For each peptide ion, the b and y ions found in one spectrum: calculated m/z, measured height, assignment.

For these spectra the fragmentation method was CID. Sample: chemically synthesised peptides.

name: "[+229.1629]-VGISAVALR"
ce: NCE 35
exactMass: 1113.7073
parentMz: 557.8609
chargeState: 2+
m_z: [175.119, 229.658, 288.203, 329.239, 359.240, 365.235, 386.260, 458.309, 499.344, 529.346, 586.376, 616.378, 657.413, 729.462, 756.482, 786.483, 827.519, 940.603]
abundance: [2300, 6099, 300, 3201, 400, 200, 2200, 700, 2900, 1300, 1300, 3301, 6099, 1300, 5898, 10000, 8198, 3701]
label: ["y1", "y4 2+", "y2", "b1", "y3", "y7 2+", "b2", "y4", "b3", "y5", "b4", "y6", "b5", "y7", "b6", "y8", "b7", "b8"]

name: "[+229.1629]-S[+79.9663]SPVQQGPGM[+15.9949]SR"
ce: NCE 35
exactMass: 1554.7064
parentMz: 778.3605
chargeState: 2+
m_z: [262.151, 374.674, 397.169, 409.186, 466.208, 484.201, 536.764, 563.261, 580.280, 581.253, 620.282, 680.322, 748.341, 808.380, 876.399, 936.439, 975.468, 993.460, 1072.520, 1090.513, 1147.535, 1159.552, 1294.570, 1381.602]
abundance: [700, 200, 5400, 300, 900, 2300, 200, 3899, 400, 1200, 8198, 9399, 7700, 4800, 4299, 6602, 1200, 3899, 9702, 500, 800, 10000, 600, 500]
label: ["y2", "y7 2+", "b1", "y3", "y4", "b2", "y10 2+", "y5", "y11 2+", "b3", "y6", "b4", "y7", "b5", "y8", "b6", "y9", "b7", "y10", "b8", "b9", "y11", "b10", "b11"]

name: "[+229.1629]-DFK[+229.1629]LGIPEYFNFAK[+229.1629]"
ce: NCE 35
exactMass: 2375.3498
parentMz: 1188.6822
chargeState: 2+
m_z: [345.197, 376.276, 447.313, 594.381, 708.424, 761.440, 849.523, 855.493, 891.995, 962.608, 965.529, 1018.556, 1019.629, 1132.713, 1147.599, 1229.766, 1244.651, 1357.735, 1358.808, 1414.757, 1521.872, 1527.841, 1668.940, 1782.983]
abundance: [164, 1311, 984, 984, 984, 492, 2788, 1476, 656, 2458, 656, 6064, 6558, 8032, 492, 492, 10000, 492, 2131, 1968, 164, 984, 164, 164]
label: ["b1", "y1", "y2", "y3", "y4", "b9 2+", "b3", "y5", "b11 2+", "b4", "b12 2+", "y6", "b5", "b6", "y7", "b7", "y8", "y9", "b8", "y10", "b9", "y11", "b10", "b11"]

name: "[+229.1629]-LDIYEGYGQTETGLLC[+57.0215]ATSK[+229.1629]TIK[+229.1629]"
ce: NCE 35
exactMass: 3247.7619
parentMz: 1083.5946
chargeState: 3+
m_z: [343.254, 376.276, 458.281, 474.336, 489.360, 517.852, 568.376, 571.365, 590.407, 603.895, 683.910, 734.429, 740.452, 796.994, 825.505, 863.471, 876.029, 920.493, 940.550, 947.665, 991.074, 1034.697, 1055.103, 1083.556, 1135.745, 1140.578, 1165.146, 1193.656, 1206.782, 1258.177, 1268.636, 1330.188, 1339.709, 1366.813, 1369.684, 1380.712, 1396.251, 1437.254, 1453.765, 1479.897, 1498.726, 1592.981, 1599.774, 1650.002, 1656.795, 1751.050, 1769.880, 1880.093, 1882.964, 1981.140]
abundance: [895, 3879, 8359, 597, 1194, 746, 895, 4180, 2388, 1045, 1940, 4775, 2388, 1045, 2986, 9404, 4329, 5972, 2239, 2686, 4478, 4478, 5522, 895, 4031, 2686, 2537, 10000, 4180, 5073, 4180, 2986, 3433, 7461, 1493, 2837, 7461, 1791, 3879, 3582, 2239, 448, 895, 1642, 895, 1194, 1045, 597, 895, 448]
label: ["b1", "y1", "b2", "y4 2+", "y2", "y5 2+", "y6 2+", "b3", "y3", "y7 2+", "y8 2+", "b4", "y9 2+", "y10 2+", "y11 2+", "b5", "y12 2+", "b6", "y13 2+", "y4", "y14 2+", "y5", "y15 2+", "b7", "y6", "b8", "y17 2+", "y18 2+", "y7", "y19 2+", "b9", "b20 2+", "y20 2+", "y8", "b10", "b21 2+", "y21 2+", "b22 2+", "y22 2+", "y9", "b11", "y10", "b12", "y11", "b13", "y12", "b14", "y13", "b15", "y14"]

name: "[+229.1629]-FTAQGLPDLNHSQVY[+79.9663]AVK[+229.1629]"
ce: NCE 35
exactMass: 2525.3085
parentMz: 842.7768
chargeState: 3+
m_z: [376.276, 377.239, 444.743, 475.344, 478.286, 546.381, 549.323, 552.289, 620.818, 677.382, 712.380, 734.403, 755.896, 789.411, 791.895, 819.925, 847.488, 869.460, 888.479, 925.474, 944.540, 990.975, 1016.538, 1025.022, 1026.493, 1059.567, 1076.027, 1103.570, 1172.651, 1240.629, 1286.694, 1354.672, 1423.753, 1467.756, 1679.836]
abundance: [4299, 1600, 100, 1500, 600, 1899, 1000, 400, 3000, 2700, 4399, 10000, 4500, 5200, 1700, 3601, 3899, 3501, 4700, 1200, 100, 1700, 100, 400, 2700, 5098, 3501, 3799, 1100, 300, 2100, 100, 400, 100, 100]
label: ["y1", "b1", "y5 2+", "y2", "b2", "y3", "b3", "y7 2+", "y8 2+", "b4", "b11 2+", "b5", "b12 2+", "y4", "y11 2+", "b13 2+", "b6", "b14 2+", "y5", "y14 2+", "b7", "b15 2+", "y6", "y16 2+", "b16 2+", "b8", "b17 2+", "y7", "b9", "y8", "b10", "y9", "b11", "y10", "y12"]

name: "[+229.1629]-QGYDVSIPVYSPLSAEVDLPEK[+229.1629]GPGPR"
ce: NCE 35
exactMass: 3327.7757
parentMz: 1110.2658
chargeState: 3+
m_z: [358.229, 415.250, 420.766, 426.246, 483.267, 485.288, 533.814, 578.314, 590.356, 647.869, 693.341, 697.404, 761.925, 792.409, 797.444, 840.525, 879.441, 897.502, 946.028, 969.568, 989.544, 992.525, 1066.621, 1071.076, 1089.578, 1169.136, 1179.705, 1188.646, 1225.678, 1269.194, 1294.732, 1318.729, 1351.710, 1376.242, 1393.800, 1423.765, 1438.742, 1452.276, 1457.774, 1486.284, 1522.843, 1529.313, 1577.839, 1593.880, 1648.878, 1680.912, 1793.996, 1891.049, 1935.990, 1978.081]
abundance: [200, 300, 1100, 300, 700, 100, 1100, 500, 9302, 600, 4099, 1100, 400, 1700, 700, 1600, 3000, 200, 2100, 300, 1400, 8398, 5200, 1000, 500, 10000, 3401, 1300, 1100, 1801, 2800, 2800, 1400, 800, 1200, 700, 1700, 400, 400, 1400, 1200, 300, 300, 800, 400, 700, 300, 1100, 400, 600]
label: ["b1", "b2", "y6 2+", "y4", "y5", "y7 2+", "y8 2+", "b3", "y9 2+", "y10 2+", "b4", "y11 2+", "y12 2+", "b5", "y13 2+", "y6", "b6", "y15 2+", "y16 2+", "y7", "y17 2+", "b7", "y8", "y18 2+", "b8", "y20 2+", "y9", "b9", "y21 2+", "y22 2+", "y10", "y23 2+", "b10", "y24 2+", "y11", "b22 2+", "b11", "b23 2+", "y25 2+", "y26 2+", "y12", "b25 2+", "b26 2+", "y13", "b13", "y14", "y15", "y16", "b16", "y17"]

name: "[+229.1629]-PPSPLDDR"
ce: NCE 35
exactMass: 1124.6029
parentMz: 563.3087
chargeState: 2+
m_z: [175.119, 290.146, 511.308, 615.310, 721.445, 799.394, 836.472, 951.498]
abundance: [1500, 6299, 600, 100, 400, 700, 10000, 2200]
label: ["y1", "y2", "b3", "y5", "b5", "y7", "b6", "b7"]

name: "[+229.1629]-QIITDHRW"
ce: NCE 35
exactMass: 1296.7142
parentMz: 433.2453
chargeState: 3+
m_z: [205.097, 249.632, 307.146, 357.670, 358.229, 361.198, 414.212, 469.269, 470.754, 471.313, 498.257, 547.319, 584.397, 613.284, 685.445, 714.332, 800.472, 827.416]
abundance: [300, 2400, 800, 2100, 3601, 700, 1200, 400, 600, 10000, 3101, 1400, 2300, 2000, 200, 5801, 800, 200]
label: ["y1", "y3 2+", "y4 2+", "y5 2+", "b1", "y2", "y6 2+", "b6 2+", "y7 2+", "b2", "y3", "b7 2+", "b3", "y4", "b4", "y5", "b5", "y6"]

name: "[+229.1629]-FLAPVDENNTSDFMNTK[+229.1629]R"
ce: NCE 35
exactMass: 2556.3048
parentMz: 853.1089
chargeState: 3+
m_z: [317.216, 374.237, 377.239, 439.758, 490.323, 513.292, 532.377, 561.360, 570.805, 614.321, 633.424, 658.413, 664.845, 721.867, 747.467, 757.481, 778.888, 843.409, 872.508, 878.508, 900.923, 950.457, 998.983, 1001.551, 1025.576, 1034.502, 1091.044, 1115.593, 1140.603, 1192.104, 1227.635, 1229.636, 1328.683, 1330.684, 1442.726, 1532.743, 1556.769]
abundance: [100, 200, 2800, 200, 3601, 7700, 300, 5601, 400, 500, 400, 600, 800, 700, 600, 1500, 2600, 2300, 3701, 500, 1000, 500, 10000, 1801, 2400, 3701, 3501, 1801, 400, 1801, 600, 400, 300, 300, 100, 1400, 100]
label: ["y3 2+", "y4 2+", "b1", "y5 2+", "b2", "y6 2+", "y2", "b3", "y7 2+", "y8 2+", "y3", "b4", "y9 2+", "y10 2+", "y4", "b5", "y11 2+", "y12 2+", "b6", "y5", "y13 2+", "y14 2+", "y15 2+", "b7", "y6", "y16 2+", "y17 2+", "b8", "y7", "b17 2+", "y8", "b9", "y9", "b10", "y10", "b12", "y11"]

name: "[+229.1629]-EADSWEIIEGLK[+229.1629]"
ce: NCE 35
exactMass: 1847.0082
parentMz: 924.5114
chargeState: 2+
m_z: [359.213, 376.276, 430.250, 489.360, 545.277, 546.381, 632.309, 675.424, 788.508, 818.388, 901.592, 947.431, 1030.635, 1060.515, 1173.599, 1216.714, 1302.641, 1303.746, 1359.663, 1418.773, 1472.747, 1489.810]
abundance: [1600, 3000, 1100, 1000, 10000, 8101, 1500, 3601, 3899, 1500, 3101, 4199, 1899, 3799, 2800, 1100, 3601, 10000, 1200, 700, 1400, 1400]
label: ["b1", "y1", "b2", "y2", "b3", "y3", "b4", "y4", "y5", "b5", "y6", "b6", "y7", "b7", "b8", "y8", "b9", "y9", "b10", "y10", "b11", "y11"]

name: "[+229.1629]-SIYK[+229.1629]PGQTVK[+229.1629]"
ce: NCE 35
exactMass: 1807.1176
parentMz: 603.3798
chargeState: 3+
m_z: [188.642, 317.202, 376.276, 429.766, 430.286, 475.344, 524.334, 552.845, 576.392, 593.350, 608.395, 616.874, 667.398, 689.927, 704.450, 716.932, 746.469, 761.472, 858.525, 950.608, 1047.660]
abundance: [300, 1400, 6099, 400, 1700, 10000, 800, 1899, 3601, 2800, 900, 2900, 1801, 2700, 1000, 3601, 1700, 800, 8599, 1200, 200]
label: ["y1 2+", "b1", "y1", "y6 2+", "b2", "y2", "b5 2+", "b6 2+", "y3", "b3", "y7 2+", "b7 2+", "b8 2+", "y8 2+", "y4", "b9 2+", "y9 2+", "y5", "y6", "b4", "b5"]

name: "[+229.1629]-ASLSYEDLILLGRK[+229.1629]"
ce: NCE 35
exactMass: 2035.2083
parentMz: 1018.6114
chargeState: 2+
m_z: [301.207, 376.276, 388.239, 501.323, 521.371, 532.377, 578.884, 588.355, 589.398, 702.482, 751.419, 768.453, 815.566, 824.995, 830.977, 868.511, 880.461, 928.651, 995.488, 1041.735, 1108.572, 1156.761, 1221.656, 1285.804, 1334.740, 1447.825, 1448.867, 1504.846, 1535.899, 1648.984, 1660.947, 1736.016]
abundance: [300, 1400, 900, 1000, 900, 100, 300, 1200, 1700, 1500, 700, 500, 2400, 300, 1100, 800, 1899, 1000, 10000, 9800, 1700, 2100, 2400, 1300, 1600, 1300, 2000, 200, 2400, 800, 1200, 1600]
label: ["b1", "y1", "b2", "b3", "y7 2+", "y2", "y8 2+", "b4", "y3", "y4", "b5", "y11 2+", "y5", "y12 2+", "b13 2+", "y13 2+", "b6", "y6", "b7", "y7", "b8", "y8", "b9", "y9", "b10", "b11", "y10", "b12", "y11", "y12", "b13", "y13"]

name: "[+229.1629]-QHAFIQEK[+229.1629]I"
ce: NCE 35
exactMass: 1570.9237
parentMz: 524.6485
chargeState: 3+
m_z: [248.147, 283.666, 357.200, 373.734, 413.742, 430.276, 477.772, 489.360, 495.288, 503.810, 539.329, 542.293, 566.325, 618.402, 713.393, 746.461, 826.477, 859.545, 1006.613]
abundance: [1429, 4049, 10000, 714, 4523, 1429, 7860, 3811, 2381, 238, 238, 2619, 2381, 5477, 2858, 5238, 1906, 1429, 238]
label: ["b2 2+", "b3 2+", "b4 2+", "y4 2+", "b5 2+", "y5 2+", "b6 2+", "y2", "b2", "y6 2+", "y7 2+", "b7 2+", "b3", "y3", "b4", "y4", "b5", "y5", "y6"]